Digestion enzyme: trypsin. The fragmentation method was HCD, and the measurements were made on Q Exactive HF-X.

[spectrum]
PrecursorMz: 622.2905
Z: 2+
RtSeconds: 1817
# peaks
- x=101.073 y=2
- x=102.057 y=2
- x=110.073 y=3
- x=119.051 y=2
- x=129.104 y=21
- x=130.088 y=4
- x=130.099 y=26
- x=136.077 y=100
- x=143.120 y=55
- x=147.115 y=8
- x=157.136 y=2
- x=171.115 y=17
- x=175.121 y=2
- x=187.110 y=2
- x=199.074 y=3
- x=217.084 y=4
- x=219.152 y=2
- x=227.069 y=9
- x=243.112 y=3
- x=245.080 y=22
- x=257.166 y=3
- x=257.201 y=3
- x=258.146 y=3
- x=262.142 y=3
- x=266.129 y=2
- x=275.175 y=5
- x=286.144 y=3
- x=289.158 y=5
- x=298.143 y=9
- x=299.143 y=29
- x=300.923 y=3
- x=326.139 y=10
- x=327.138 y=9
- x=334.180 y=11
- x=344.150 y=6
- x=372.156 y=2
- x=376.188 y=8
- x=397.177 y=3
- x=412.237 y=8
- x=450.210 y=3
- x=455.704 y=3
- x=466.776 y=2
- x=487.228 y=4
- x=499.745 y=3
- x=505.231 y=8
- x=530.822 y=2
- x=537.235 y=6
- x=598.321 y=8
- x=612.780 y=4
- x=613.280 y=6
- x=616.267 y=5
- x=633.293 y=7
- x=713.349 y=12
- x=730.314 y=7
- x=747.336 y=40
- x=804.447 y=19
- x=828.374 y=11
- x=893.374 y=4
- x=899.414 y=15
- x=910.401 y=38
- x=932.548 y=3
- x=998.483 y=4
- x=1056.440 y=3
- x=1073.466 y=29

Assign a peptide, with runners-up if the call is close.
1) GIYYNQENDK	99%

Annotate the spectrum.
136.08 is immonium Y, 143.12 is a_2, 747.34 is y_6, 910.40 is y_7, 1073.47 is y_8, 299.14 is int(YY-CO), 129.10 is y_1-H2O, 171.12 is b_2, 334.18 is b_3, 327.14 is int(YY), 376.19 is y_3, 505.23 is y_4, 147.12 is y_1, 633.29 is y_5, 730.31 is y_6-NH3, 613.28 is parent-H2O++, 537.24 is y_8++, 616.27 is y_5-NH3, 130.09 is y_1-NH3, 893.37 is y_7-NH3, 262.14 is y_2, 455.70 is y_7++, 1056.44 is y_8-NH3, 243.11 is int(NQ), 102.06 is immonium E, 101.07 is immonium Q, 372.16 is int(NQE)

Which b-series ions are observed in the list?
b2 and b3.